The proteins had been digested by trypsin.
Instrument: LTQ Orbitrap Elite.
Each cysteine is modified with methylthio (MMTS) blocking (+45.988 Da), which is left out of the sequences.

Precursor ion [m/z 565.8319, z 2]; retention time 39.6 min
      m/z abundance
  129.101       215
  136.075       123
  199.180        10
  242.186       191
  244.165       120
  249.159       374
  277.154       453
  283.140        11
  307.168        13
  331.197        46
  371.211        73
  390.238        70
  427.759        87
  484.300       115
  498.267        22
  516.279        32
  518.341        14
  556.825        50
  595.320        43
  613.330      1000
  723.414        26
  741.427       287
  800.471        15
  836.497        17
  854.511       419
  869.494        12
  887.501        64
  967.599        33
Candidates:
#1 YLQKPGLSPK: fair, 70%
Matched peaks: y1-H2O = 129.101; imm(Y) = 136.075; y2 = 244.165; a2 = 249.159; b2 = 277.154; b5-NH3++ = 307.168; y3 = 331.197; y8++ = 427.759; y9++ = 484.300; b4-NH3 = 516.279; p-H2O++ = 556.825; b5-NH3 = 613.330; b7 = 800.471; y8-H2O = 836.497; y8 = 854.511; b8-H2O = 869.494; b8 = 887.501; y9 = 967.599